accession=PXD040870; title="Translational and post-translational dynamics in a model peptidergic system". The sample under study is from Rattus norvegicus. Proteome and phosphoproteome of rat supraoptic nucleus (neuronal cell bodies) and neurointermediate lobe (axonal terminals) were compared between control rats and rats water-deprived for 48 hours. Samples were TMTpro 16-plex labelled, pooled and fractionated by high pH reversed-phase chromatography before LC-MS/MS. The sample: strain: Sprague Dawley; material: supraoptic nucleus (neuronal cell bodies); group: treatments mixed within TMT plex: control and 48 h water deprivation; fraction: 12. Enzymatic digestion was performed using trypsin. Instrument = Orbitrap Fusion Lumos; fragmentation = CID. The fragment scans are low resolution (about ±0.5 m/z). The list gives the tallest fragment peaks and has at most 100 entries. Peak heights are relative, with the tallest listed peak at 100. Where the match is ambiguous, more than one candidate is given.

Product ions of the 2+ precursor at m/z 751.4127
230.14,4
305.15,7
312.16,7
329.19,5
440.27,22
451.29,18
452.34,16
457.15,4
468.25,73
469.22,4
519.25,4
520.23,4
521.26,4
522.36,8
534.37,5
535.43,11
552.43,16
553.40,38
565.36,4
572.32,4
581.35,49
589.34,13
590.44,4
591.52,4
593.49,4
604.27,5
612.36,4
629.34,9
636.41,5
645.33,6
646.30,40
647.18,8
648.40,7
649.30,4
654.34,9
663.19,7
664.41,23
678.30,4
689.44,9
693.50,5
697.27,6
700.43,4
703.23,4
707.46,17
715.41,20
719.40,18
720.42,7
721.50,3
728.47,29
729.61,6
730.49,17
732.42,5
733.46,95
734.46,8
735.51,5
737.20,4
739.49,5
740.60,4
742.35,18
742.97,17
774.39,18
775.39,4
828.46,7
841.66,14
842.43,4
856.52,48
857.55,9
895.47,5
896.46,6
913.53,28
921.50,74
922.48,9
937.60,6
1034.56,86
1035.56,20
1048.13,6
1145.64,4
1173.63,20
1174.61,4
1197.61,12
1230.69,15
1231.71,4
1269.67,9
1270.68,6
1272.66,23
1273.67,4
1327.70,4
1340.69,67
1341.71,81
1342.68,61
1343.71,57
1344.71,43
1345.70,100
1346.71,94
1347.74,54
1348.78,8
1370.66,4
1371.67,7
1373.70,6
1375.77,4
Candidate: (+304.21)-YIFQGPYGPR 0.99
PTMs: a TMTpro tag on the N-terminus
Precursor error: +3.9 ppm
Bonds covered: 8 of 9
Protein match: Huntingtin-associated protein 1 (Hap1, P54256)
Organism: Rattus norvegicus
Stretches of unproven order: P6-Y7
Peak annotations: 312.16 y3-NH3+, 329.19 y3+, 440.27 a1+, 468.25 b1+, 469.22 b1+ isotope, 553.40 a2+, 572.32 y5-NH3+, 581.35 b2+, 589.34 y5+, 590.44 y5+ isotope, 629.34 y6-NH3+, 646.30 y6+, 647.18 y6+ isotope, 700.43 a3+, 728.47 b3+, 729.61 b3+ isotope, 742.35 precursor-H2O++, 774.39 y7+, 775.39 y7+ isotope, 828.46 a4+, 856.52 b4+, 857.55 b4+ isotope, 895.47 b5-H2O+, 896.46 b5-NH3+, 913.53 b5+, 921.50 y8+, 922.48 y8+ isotope, 1034.56 y9+, 1035.56 y9+ isotope, 1145.64 a7+, 1173.63 b7+, 1174.61 b7+ isotope, 1230.69 b8+, 1231.71 b8+ isotope, 1327.70 b9+